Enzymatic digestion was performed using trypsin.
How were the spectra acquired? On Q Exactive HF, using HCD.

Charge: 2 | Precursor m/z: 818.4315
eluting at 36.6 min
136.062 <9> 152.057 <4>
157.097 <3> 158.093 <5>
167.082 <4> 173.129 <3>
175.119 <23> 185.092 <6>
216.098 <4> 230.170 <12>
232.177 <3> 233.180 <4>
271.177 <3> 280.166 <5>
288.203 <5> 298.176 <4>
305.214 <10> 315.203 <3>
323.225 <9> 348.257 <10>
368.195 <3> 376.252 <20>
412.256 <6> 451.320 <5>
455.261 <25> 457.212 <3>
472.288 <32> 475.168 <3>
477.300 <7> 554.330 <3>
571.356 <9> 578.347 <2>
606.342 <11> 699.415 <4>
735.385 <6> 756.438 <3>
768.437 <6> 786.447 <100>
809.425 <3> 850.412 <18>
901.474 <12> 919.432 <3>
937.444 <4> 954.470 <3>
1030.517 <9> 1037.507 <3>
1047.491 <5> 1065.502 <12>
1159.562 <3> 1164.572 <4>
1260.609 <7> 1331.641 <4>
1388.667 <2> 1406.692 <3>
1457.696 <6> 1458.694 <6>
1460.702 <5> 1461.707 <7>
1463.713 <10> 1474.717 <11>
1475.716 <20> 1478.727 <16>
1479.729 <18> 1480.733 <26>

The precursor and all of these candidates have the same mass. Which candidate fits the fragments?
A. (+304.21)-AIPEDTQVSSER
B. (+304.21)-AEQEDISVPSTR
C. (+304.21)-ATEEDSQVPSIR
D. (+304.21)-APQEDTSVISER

(C)
Per candidate, the matched b and y ions number 3 for A, 3 for B, 18 for C and 3 for D.

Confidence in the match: firm, 99%
Peak labels: int. PS-CO 157.10; y1-NH3 158.09; int. PS-H2O 167.08; y1 175.12; int. PS 185.09; int. SQ 216.10; y2-NH3 271.18; int. PSI-H2O 280.17; y2 288.20; int. PSI 298.18; whole tag 305.21; a1 348.26; b1 376.25; y4-NH3 455.26; y4 472.29; int. TEED 475.17; b2 477.30; y5-NH3 554.33; y5 571.36; a3 578.35; b3 606.34; y6 699.42; b4 735.39; y7-H2O 768.44; y7 786.45; precursor-H2O(2+) 809.43; b5 850.41; y8 901.47; b6-H2O 919.43; b6 937.44; y9 1030.52; a7 1037.51; b7-H2O 1047.49; b7 1065.50; y10 1159.56; b8 1164.57; y11 1260.61; b10-NH3 1331.64